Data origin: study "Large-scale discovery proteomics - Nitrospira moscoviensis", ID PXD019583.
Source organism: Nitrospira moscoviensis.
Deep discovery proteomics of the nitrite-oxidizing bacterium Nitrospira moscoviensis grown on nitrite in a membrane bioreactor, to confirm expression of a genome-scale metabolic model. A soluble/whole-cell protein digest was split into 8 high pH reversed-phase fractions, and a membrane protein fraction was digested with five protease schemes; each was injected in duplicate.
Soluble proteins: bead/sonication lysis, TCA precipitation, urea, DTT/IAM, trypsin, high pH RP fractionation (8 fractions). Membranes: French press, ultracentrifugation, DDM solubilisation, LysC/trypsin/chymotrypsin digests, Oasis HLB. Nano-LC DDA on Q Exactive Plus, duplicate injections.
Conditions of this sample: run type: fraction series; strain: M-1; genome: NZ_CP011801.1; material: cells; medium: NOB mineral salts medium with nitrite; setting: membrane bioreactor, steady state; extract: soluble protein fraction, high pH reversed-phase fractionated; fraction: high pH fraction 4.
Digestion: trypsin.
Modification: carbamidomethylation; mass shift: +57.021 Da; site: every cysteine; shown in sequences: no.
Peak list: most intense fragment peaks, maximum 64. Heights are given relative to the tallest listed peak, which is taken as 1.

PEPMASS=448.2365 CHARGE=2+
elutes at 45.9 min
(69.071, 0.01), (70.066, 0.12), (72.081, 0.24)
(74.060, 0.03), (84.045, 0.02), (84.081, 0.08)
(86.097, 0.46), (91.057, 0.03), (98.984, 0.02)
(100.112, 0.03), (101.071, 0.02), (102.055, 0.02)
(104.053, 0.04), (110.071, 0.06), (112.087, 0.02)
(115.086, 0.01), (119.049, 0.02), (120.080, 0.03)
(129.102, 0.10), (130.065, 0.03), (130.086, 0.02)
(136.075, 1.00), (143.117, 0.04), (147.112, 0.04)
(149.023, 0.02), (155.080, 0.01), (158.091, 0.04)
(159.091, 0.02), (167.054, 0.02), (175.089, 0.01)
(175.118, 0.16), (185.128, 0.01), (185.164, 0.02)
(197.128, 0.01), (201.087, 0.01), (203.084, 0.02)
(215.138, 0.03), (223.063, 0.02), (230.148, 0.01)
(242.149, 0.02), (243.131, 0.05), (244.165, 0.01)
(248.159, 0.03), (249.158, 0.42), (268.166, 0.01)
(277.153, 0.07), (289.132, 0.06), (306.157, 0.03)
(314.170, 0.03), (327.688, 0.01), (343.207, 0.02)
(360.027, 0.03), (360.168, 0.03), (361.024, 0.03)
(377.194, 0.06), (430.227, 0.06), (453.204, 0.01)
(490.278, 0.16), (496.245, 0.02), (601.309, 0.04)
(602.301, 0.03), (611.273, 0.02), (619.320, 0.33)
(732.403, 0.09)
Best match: YLELAMR (near certain, 99%)
Mods: none; Molecular formula: C40H66N10O11S; Precursor mass error: -5.4 ppm; Matched intensity: 70%; Cleavages seen: 6 of 6; Protein match: Aspartokinase (lysC, A0A0K2GIY5); Measured neutral mass: 894.458 Da; Order not shown by the fragments: none
Marked peaks: [(84.045, "imm. E-H2O"), (86.097, "imm. L/I"), (102.055, "imm. E"), (104.053, "imm. M"), (112.087, "imm. R-NH3"), (136.075, "imm. Y"), (158.091, "y_1-NH3"), (175.089, "internal-AM-CO"), (175.118, "y_1"), (185.128, "internal-LA"), (203.084, "internal-AM"), (215.138, "internal-LE-CO"), (243.131, "internal-LE"), (249.158, "a_2"), (277.153, "b_2"), (289.132, "y_2-NH3"), (306.157, "y_2"), (314.170, "internal-ELA"), (360.168, "y_3-NH3"), (377.194, "y_3"), (490.278, "y_4"), (601.309, "y_5-H2O"), (619.320, "y_5"), (732.403, "y_6")]